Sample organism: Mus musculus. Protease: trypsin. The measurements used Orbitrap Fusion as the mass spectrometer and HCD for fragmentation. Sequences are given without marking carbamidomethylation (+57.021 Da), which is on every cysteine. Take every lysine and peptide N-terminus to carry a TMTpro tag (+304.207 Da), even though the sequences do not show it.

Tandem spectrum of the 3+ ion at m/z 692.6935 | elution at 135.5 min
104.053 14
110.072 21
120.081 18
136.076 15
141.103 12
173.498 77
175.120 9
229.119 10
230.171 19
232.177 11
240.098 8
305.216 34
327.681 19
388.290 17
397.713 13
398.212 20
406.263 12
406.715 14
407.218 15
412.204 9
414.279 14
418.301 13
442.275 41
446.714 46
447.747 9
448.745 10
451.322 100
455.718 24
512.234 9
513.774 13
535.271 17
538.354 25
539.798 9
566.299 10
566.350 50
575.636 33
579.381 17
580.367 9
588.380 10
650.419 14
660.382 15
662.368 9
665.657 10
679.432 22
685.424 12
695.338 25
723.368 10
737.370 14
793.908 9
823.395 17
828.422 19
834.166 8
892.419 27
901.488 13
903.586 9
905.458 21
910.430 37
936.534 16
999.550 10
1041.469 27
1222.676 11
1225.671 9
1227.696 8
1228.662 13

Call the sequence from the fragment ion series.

The 3+ precursor ion, m/z 692.6935, has neutral mass 2075.059 Da.

Reading from the C-terminal end, the y series starts at water plus a proton (19.018):
y1 451.322: +432.304 = K(+304.21)
y2 566.350: +115.028 = D
y3 679.432: +113.082 = L/I
y5 936.534: +257.102 = a gap consistent with A + W, or C(+57.02) + P, or E + Q
Gap between the last y ion and the whole peptide (MH+): 1139.53 = a stretch that the mass alone does not identify

The b series is read from the N-terminus and starts from a proton (1.007):
b1 406.263: +405.256 = T with the terminal +304.21
b2 566.299: +160.036 = C(+57.02)
b3 695.338: +129.039 = E
b4 823.395: +128.057 = Q
b5 910.430: +87.035 = S
b6 1041.469: +131.039 = M

Between the cleavages of b 1041.469 and y 936.534, by the precursor mass: 99.07 = V

From these steps alone: TCEQSMV{257.102}LDK. L is written for L/I.

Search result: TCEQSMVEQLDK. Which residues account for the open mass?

Gap 257.102 -> EQ (257.101)
Whole peptide: calculated 2075.052 Da, measured 2075.059.

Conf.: 0.99
Ion assignments:
104.053 immonium M
305.216 whole tag
406.263 b1+
451.322 y1+
566.299 b2+
566.350 y2+
679.432 y3+
695.338 b3+
823.395 b4+
892.419 b5-H2O+
910.430 b5+
936.534 y5+
1041.469 b6+